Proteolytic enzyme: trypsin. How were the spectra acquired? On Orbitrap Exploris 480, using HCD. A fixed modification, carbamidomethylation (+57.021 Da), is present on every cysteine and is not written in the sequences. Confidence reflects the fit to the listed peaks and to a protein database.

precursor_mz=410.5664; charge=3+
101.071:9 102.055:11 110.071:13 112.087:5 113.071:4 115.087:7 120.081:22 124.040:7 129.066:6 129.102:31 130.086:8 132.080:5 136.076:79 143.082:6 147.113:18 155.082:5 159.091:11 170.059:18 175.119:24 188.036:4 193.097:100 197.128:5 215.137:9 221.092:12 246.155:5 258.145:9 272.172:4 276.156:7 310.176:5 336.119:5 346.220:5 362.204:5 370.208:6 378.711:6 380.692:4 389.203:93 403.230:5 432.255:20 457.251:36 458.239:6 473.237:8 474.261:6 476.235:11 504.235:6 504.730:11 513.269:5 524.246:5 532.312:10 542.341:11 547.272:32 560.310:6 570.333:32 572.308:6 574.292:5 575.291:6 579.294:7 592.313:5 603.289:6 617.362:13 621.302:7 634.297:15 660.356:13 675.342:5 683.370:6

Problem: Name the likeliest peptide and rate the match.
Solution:
#1 RATQLLAAEEK	high

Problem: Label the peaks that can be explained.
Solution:
y1	147.113
y2	276.156
y4	476.235
y5	547.272
y6	660.356
b4	457.251
b5	570.333
y1-H2O	129.102
y1-NH3	130.086
y2-H2O	258.145
y7-NH3(2+)	378.711
a5	542.341
immonium Q	101.071
immonium E	102.055
immonium R-NH3	112.087

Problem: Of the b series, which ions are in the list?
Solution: b4 and b5.

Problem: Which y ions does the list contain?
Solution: y1, y2, y4, y5 and y6.

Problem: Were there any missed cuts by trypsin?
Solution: 1 left uncut: after R1.